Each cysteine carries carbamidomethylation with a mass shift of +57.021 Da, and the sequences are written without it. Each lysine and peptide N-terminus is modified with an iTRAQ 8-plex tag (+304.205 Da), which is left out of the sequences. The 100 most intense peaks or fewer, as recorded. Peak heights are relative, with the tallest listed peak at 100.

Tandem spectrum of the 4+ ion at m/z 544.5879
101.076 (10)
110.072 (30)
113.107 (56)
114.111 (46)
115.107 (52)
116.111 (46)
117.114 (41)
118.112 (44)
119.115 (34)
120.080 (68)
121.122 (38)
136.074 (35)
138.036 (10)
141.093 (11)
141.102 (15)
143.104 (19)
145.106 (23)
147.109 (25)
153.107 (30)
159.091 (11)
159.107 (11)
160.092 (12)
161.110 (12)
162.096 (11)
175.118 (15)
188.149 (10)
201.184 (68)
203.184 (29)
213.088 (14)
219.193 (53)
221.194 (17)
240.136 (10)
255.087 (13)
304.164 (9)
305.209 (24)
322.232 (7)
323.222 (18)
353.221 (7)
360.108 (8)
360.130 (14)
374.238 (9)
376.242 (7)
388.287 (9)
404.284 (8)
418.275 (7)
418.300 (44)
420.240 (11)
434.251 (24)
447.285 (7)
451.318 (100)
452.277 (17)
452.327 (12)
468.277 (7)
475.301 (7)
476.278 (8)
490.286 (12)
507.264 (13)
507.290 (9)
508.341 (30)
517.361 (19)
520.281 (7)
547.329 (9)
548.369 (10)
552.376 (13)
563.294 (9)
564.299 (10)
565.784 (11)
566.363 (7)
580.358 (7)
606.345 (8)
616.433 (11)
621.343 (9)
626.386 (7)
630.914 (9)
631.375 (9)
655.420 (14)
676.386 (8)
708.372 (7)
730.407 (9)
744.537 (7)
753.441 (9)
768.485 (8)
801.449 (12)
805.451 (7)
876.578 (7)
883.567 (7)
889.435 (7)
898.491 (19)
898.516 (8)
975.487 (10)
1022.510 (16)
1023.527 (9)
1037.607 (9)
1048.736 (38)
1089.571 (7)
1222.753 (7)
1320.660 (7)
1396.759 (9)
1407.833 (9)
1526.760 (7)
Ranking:
- LVVKPDM[Oxidation]LFGK	99%
Chemical formula: C80[13C]21H171N22[15N]3O24S
Explained intensity: 39%
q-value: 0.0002
Precursor neutral mass: 2174.322 Da
Order not fixed by the main ion series: P5-D6
Labelled peaks: y1 (451.318) | y2 (508.341) | y3 (655.420) | y4 (768.485) | y7(2+) (564.299) | b1 (418.300) | b2 (517.361) | b3 (616.433) | b4 (1048.736) | b6(2+) (630.914) | b7 (1407.833) | y4-NH3(2+) (376.242) | y5-NH3 (898.491) | y6-NH3(2+) (507.264) | reporter (113.107) | reporter (114.111) | reporter (115.107) | reporter (116.111) | reporter (117.114) | reporter (118.112) | reporter (119.115) | reporter (121.122)

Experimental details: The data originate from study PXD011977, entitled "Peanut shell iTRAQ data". The analysed material came from Arachis hypogaea. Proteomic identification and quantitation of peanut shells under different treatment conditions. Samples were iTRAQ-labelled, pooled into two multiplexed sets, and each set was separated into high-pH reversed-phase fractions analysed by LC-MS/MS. Sample details: run type: fraction series; material: shell; extract: high-pH reversed-phase peptide fraction; itraq channels: mixed treatment conditions. The peptides come from proteins digested with trypsin. Analysis was carried out on TripleTOF 5600.